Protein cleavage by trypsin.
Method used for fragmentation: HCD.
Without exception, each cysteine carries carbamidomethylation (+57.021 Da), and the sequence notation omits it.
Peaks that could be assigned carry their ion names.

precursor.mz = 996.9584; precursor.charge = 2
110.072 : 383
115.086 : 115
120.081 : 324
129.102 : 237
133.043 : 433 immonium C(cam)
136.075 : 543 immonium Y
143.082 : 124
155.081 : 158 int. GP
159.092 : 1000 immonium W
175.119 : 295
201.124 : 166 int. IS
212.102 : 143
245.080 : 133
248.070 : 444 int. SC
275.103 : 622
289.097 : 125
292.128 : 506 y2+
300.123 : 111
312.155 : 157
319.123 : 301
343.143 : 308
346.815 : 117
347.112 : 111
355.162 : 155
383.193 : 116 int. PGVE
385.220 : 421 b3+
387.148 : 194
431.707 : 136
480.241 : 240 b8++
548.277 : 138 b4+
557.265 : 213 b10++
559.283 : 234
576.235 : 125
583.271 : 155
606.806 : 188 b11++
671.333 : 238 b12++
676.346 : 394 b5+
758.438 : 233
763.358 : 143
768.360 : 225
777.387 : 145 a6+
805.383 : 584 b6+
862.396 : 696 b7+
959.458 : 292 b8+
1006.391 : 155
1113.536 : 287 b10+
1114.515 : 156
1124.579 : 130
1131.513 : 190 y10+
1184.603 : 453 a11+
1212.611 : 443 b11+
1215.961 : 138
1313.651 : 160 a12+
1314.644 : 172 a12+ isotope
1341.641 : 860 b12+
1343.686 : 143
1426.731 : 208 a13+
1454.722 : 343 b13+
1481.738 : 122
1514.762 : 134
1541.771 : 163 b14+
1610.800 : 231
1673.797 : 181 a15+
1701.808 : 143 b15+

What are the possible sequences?
RLDYQEGPPGVEISCWS
Estimated confidence: 99%
Other possibilities: none

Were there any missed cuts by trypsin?
The number of missed sites is 1: after R1.